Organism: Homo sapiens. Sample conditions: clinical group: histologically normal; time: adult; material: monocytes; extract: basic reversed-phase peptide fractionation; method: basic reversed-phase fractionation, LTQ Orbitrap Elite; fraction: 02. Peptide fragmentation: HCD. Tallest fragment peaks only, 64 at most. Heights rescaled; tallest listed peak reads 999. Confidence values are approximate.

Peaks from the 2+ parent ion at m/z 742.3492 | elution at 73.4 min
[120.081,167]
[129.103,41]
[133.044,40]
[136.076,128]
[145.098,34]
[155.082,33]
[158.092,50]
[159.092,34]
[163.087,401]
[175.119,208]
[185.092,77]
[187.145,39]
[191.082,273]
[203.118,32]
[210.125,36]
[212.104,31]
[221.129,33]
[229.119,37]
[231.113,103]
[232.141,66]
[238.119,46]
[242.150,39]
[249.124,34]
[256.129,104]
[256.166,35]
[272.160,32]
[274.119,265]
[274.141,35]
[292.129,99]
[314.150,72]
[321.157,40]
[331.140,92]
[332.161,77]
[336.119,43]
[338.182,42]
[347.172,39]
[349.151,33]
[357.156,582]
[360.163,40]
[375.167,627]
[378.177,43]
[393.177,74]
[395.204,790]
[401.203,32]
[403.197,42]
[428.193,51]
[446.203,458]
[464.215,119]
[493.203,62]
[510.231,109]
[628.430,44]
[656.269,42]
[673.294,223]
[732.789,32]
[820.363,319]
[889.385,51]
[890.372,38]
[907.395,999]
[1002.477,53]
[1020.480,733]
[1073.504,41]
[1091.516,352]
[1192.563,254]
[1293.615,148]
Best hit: [+43.0058]-FTTALSFYDGYR - 0.99
Mods: carbamylation on the N-terminus; Source protein: 6-phosphogluconate dehydrogenase, decarboxylating (PGD, P52209); Taxon: Homo sapiens; Stretches of unproven order: none
What each peak is:
120.081 F immonium
136.076 Y immonium
158.092 y1-17
163.087 a1
175.119 y1
191.082 b1
256.129 TTA-18 internal
272.160 ALS internal
274.119 b2-18
274.141 TTA internal
292.129 b2
321.157 y2-17
336.119 YDG internal
338.182 y2
375.167 b3-18
378.177 y3-17
393.177 b3
395.204 y3
446.203 b4-18
464.215 b4
493.203 y4-17
510.231 y4
656.269 y5-17
673.294 y5
820.363 y6
889.385 y7-18
890.372 y7-17
907.395 y7
1002.477 y8-18
1020.480 y8
1073.504 y9-18
1091.516 y9
1192.563 y10
1293.615 y11